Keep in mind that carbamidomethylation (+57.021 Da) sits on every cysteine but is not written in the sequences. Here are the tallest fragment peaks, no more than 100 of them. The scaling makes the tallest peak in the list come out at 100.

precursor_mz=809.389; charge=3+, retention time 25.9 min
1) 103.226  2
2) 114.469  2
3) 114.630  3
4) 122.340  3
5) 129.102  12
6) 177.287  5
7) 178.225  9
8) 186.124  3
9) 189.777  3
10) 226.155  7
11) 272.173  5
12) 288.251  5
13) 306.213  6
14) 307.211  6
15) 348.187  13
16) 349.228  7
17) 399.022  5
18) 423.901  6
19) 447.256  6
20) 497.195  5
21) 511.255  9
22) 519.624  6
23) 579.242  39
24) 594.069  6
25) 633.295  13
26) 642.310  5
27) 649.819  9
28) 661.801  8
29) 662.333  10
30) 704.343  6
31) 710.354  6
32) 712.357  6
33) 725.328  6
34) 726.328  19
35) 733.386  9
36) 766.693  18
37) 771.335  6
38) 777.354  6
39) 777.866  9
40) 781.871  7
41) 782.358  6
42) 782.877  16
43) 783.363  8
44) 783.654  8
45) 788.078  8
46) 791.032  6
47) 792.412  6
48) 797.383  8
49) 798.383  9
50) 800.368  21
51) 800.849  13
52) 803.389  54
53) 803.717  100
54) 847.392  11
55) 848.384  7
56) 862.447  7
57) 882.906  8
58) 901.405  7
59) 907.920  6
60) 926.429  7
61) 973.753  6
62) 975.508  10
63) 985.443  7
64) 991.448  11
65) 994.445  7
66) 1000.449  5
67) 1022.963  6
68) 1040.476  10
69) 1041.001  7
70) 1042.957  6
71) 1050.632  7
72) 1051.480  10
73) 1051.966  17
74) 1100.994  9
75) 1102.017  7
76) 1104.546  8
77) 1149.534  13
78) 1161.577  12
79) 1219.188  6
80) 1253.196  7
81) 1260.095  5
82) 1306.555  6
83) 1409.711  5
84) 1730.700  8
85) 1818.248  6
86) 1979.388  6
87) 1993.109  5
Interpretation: KPVNWACQGSHGELEASQVGSGK
Assignment confidence: 0.99
Alternatives: none
Modifications: only the fixed ones
Theoretical neutral mass: 2425.1445 Da
Bond coverage: 15 of 22
Observed mass: 2425.145 Da
Residues whose order the peaks leave open: A6-S10, G20-K23
Labelled peaks:
129.10 → y1-H2O
186.12 → y2-H2O
226.16 → b2
307.21 → b3-H2O
348.19 → y4
447.26 → y5
633.30 → b11++
649.82 → y13++
661.80 → b12++
726.33 → b13++
733.39 → y8
766.69 → y22+++
777.35 → y16-NH3++
782.88 → b14++
803.39 → p-H2O+++
803.72 → p-NH3+++
847.39 → b15++
882.91 → b16++
901.41 → y18++
926.43 → b17++
975.51 → y10
985.44 → y19-H2O++
994.45 → y19++
1042.96 → y20-NH3++
1051.48 → y20++
1100.99 → y21++
1104.55 → y11
1149.53 → y22++
1161.58 → y12

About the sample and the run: Experimental condition: run type: standard. Peptide fragmentation: HCD. Material: synthetic peptides.